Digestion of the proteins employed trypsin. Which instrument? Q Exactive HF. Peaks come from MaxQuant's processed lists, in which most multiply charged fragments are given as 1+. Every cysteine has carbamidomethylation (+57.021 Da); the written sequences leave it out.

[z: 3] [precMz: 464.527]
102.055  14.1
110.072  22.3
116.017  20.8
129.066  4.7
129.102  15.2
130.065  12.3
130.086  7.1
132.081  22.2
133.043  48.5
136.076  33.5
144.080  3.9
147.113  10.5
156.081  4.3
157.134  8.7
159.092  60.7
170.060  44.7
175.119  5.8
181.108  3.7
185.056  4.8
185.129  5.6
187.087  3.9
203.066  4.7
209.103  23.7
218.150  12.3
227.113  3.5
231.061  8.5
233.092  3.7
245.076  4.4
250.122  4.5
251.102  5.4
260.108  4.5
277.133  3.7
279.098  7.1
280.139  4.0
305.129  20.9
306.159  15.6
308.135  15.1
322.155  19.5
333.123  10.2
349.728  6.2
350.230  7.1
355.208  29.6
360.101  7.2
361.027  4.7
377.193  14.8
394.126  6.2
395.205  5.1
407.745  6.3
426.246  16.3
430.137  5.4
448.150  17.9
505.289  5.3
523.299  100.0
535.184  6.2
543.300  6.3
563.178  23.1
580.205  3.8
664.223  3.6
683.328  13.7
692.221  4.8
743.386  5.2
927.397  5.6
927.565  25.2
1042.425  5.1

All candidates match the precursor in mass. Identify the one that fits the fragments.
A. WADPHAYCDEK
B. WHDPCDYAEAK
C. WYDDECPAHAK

Choice C, WYDDECPAHAK. The matched b and y ions number 1 for A, 2 for B and 9 for C.

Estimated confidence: high
Annotated peaks: immonium E 102.055 | immonium H 110.072 | y1-H2O 129.102 | y1-NH3 130.086 | immonium C(cam) 133.043 | immonium Y 136.076 | y1 147.113 | immonium W 159.092 | y2 218.150 | int. AHA 280.139 | a2 322.155 | y3 355.208 | int. DDE 360.101 | int. PAHA 377.193 | int. YDD 394.126 | y4 426.246 | y5 523.299 | b4 580.205 | y6 683.328 | y8 927.397 | y9 1042.425